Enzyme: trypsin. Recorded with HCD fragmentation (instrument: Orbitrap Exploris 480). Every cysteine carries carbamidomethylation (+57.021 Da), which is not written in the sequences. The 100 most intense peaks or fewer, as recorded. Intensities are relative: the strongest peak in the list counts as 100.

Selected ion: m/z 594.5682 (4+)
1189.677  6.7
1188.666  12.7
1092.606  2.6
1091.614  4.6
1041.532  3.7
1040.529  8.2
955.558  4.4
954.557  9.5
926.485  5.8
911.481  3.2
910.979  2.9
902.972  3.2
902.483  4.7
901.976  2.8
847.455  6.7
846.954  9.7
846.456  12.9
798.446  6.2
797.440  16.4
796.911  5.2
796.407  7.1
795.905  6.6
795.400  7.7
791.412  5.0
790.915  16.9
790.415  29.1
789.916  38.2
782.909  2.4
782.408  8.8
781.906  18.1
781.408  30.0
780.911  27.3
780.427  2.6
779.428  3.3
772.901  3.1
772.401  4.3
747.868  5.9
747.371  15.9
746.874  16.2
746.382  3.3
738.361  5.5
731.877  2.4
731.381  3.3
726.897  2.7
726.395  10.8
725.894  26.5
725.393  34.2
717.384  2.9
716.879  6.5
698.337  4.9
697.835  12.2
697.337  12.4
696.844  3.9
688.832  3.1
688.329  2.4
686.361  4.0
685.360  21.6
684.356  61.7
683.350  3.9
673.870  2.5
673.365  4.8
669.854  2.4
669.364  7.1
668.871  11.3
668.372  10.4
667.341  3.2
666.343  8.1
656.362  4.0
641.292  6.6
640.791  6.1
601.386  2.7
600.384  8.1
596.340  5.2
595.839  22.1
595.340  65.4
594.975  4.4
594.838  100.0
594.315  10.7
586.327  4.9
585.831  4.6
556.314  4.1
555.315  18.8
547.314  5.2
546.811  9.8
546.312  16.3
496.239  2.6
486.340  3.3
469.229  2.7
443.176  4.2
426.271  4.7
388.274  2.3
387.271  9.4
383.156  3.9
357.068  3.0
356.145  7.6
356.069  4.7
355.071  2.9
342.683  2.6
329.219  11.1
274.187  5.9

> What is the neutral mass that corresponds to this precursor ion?
2374.244 Da [(m/z − 1.00728) × 4].

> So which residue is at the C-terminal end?
Arginine, written R.

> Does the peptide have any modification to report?
Yes. Modification list: biotinylation on K13.

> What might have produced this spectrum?
KLSPEEIENFPHK(+226.08)NVIVR
Certainty: fairly confident
Other contenders: none found

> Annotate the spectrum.
m/z 274.187: y2
m/z 387.271: y3
m/z 486.340: y4
m/z 600.384: y5
m/z 954.557: y6
m/z 1091.614: y7
m/z 546.312: y7(2+)
m/z 1188.666: y8
m/z 668.372: y9(2+)
m/z 725.393: y10(2+)
m/z 789.916: y11(2+)
m/z 846.456: y12(2+)
m/z 910.979: y13(2+)
m/z 329.219: b3
m/z 426.271: b4
m/z 555.315: b5
m/z 684.356: b6
m/z 342.683: b6(2+)
m/z 797.440: b7
m/z 926.485: b8
m/z 1040.529: b9
m/z 586.327: y8-17(2+)
m/z 716.879: y10-17(2+)
m/z 780.911: y11-18(2+)
m/z 781.408: y11-17(2+)
m/z 901.976: y13-18(2+)
m/z 666.343: b6-18
m/z 779.428: b7-18
m/z 656.362: a6
m/z 356.145: int(PEE)
m/z 443.176: int(SPEE)
m/z 469.229: int(PEEI)
m/z 388.274: y3 13C
m/z 546.811: y7(2+) 13C
m/z 547.314: y7(2+) 13C2
m/z 556.314: b5 13C
m/z 601.386: y5 13C
m/z 667.341: b6-18 13C
m/z 668.871: y9(2+) 13C
m/z 685.360: b6 13C
m/z 686.361: b6 13C2
m/z 717.384: y10-17(2+) 13C
m/z 725.894: y10(2+) 13C
m/z 726.395: y10(2+) 13C2
m/z 726.897: y10(2+) 13C3
m/z 780.427: b7-18 13C
m/z 781.906: y11-17(2+) 13C
m/z 782.408: y11-17(2+) 13C2
m/z 782.909: y11-17(2+) 13C3
m/z 790.415: y11(2+) 13C
m/z 790.915: y11(2+) 13C2
m/z 791.412: y11(2+) 13C3
m/z 798.446: b7 13C
m/z 846.954: y12(2+) 13C
m/z 847.455: y12(2+) 13C2
m/z 902.483: y13-18(2+) 13C
m/z 911.481: y13(2+) 13C
m/z 955.558: y6 13C
m/z 1041.532: b9 13C
m/z 1189.677: y8 13C

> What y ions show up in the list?
y2, y3, y4, y5, y6, y7, y8, y9, y10, y11, y12 and y13.

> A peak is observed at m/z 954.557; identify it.
Assignment for m/z 954.557: y6, i.e. the last 6 residues (KNVIVR), charge 1+.